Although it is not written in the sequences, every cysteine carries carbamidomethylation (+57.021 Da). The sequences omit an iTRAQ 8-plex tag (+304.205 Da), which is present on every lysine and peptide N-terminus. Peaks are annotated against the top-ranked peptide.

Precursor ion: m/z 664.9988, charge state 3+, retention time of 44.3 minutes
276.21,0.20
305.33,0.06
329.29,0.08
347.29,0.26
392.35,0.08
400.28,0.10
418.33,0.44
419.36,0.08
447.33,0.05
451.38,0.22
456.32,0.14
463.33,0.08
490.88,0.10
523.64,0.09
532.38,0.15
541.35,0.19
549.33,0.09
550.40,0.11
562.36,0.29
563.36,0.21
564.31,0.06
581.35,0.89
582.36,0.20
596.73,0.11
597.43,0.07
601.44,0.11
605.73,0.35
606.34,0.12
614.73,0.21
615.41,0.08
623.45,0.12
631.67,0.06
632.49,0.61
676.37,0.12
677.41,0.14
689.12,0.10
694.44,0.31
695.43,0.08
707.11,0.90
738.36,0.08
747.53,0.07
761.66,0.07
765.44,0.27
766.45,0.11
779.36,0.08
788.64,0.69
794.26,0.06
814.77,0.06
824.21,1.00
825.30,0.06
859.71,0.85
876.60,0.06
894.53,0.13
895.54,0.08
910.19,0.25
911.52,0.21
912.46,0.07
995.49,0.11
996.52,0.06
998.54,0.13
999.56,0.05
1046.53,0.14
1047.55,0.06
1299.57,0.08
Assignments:
y2: 276.21
y3-18: 329.29
y3: 347.29
b1: 392.35
y4-18: 400.28
y4: 418.33
y4 isotope: 419.36
b2: 463.33
b8(2+): 550.40
b3: 562.36
y5: 581.35
y5 isotope: 582.36
b9-18(2+): 605.73
b9(2+): 614.73
y6-18: 676.37
b4: 677.41
y6: 694.44
y6 isotope: 695.43
b11(2+): 707.11
y7-18: 747.53
y7: 765.44
y7 isotope: 766.45
b12(2+): 788.64
b13(2+): 824.21
b14(2+): 859.71
y8: 894.53
y8 isotope: 895.54
b15(2+): 910.19
b6: 911.52
b6 isotope: 912.46
y9: 995.49
y9 isotope: 996.52
b7: 998.54
b7 isotope: 999.56
b10: 1299.57
Shortlist:
#1 SAVDM[Oxidation]SSTEALYAATR [0.99]
Mods: oxidation on M5 | Chemical formula: C76[13C]7H137N22[15N]O31S | Error: -1.6 ppm | Intensity explained: 73% | Cleavages seen: 14 of 15 | Protein: Glutamyl-tRNA(Gln) amidotransferase subunit A, mitochondrial (Qrsl1, Q5FWT5) | Residues: 347-362 | Measured neutral mass: 1991.975 Da | Stretches of unproven order: M5-S6

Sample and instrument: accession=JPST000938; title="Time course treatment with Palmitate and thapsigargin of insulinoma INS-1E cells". Material from Rattus rattus was analysed. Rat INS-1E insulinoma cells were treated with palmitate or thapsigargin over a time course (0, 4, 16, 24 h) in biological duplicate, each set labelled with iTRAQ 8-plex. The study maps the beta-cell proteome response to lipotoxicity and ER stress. Peptides were produced with trypsin as the protease. For these measurements the instrument was LTQ Orbitrap Velos and fragmentation was done by CID. Fragment masses are of low resolution, good to about 0.5 m/z.